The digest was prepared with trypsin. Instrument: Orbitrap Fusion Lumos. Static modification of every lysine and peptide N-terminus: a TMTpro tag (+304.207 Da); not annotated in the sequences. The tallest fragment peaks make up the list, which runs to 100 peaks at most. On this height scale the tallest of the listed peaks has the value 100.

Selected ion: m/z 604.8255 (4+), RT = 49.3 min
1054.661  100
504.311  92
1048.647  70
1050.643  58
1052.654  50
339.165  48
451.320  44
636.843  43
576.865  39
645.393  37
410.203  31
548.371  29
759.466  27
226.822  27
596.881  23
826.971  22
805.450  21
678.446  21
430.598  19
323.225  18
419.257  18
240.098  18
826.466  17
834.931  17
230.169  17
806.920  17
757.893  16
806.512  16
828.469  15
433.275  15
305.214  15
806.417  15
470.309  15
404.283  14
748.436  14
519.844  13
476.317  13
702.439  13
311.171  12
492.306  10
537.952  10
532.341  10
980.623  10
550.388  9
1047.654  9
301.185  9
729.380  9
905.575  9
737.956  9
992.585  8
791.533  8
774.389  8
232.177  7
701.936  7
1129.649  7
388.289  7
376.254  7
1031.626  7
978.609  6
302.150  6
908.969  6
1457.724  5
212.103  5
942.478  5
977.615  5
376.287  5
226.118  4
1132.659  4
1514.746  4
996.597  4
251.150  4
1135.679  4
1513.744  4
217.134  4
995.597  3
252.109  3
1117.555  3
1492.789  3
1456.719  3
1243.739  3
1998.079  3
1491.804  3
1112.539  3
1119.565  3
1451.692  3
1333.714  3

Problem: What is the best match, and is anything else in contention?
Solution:
* AGAPFGPGANPMHGRDQK	0.99

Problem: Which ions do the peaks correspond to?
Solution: 504.311 -> b3; 451.320 -> y1; 636.843 -> y8^2; 805.450 -> b6; 834.931 -> y13^2; 806.920 -> y12^2 isotope; 757.893 -> y11^2; 433.275 -> b2; 305.214 -> intact tag; 806.417 -> y12^2; 748.436 -> b5; 476.317 -> a3; 537.952 -> y12^3; 729.380 -> y10^2; 376.254 -> b1; 302.150 -> int. PFG; 212.103 -> int. GPG; 226.118 -> int. GAP

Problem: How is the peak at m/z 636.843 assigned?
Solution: m/z 636.843 is y8^2: the last 8 residues (PMHGRDQK), charge 2+.

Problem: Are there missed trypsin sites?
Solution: 1 missed: after R15.